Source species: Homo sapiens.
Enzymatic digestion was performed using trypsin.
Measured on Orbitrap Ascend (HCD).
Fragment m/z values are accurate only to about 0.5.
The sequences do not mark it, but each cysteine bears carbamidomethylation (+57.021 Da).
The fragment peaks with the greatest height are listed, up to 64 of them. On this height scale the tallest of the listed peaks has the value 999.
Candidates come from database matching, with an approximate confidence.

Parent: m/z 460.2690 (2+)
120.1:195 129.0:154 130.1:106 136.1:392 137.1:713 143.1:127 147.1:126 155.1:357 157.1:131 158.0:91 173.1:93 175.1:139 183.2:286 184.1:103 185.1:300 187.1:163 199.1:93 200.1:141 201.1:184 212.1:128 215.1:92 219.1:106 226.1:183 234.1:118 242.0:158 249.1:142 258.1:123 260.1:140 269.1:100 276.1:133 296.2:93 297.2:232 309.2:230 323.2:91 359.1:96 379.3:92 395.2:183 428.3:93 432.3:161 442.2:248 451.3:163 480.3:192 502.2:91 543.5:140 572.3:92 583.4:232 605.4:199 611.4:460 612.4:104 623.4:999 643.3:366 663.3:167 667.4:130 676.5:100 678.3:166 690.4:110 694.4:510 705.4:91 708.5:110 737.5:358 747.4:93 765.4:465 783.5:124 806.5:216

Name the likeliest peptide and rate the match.
R[Label:13C(6)15N(4)]LDLDAAK[Label:13C(6)15N(2)] - 98%

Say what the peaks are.
- 155.1: y1
- 226.1: y2
- 297.2: y3
- 395.2: b3
- 623.4: b5
- 694.4: b6
- 765.4: b7
- 137.1: y1-H2O
- 605.4: b5-H2O
- 747.4: b7-H2O
- 451.3: prec-H2O^2

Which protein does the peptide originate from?
Endophilin-B1 (SH3GLB1, Q9Y371), residues 169 to 176.

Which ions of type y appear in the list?
y1, y2 and y3.

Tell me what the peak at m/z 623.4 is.
What appears at m/z 623.4 is b5, namely the first 5 residues (RLDLD), charge 1+.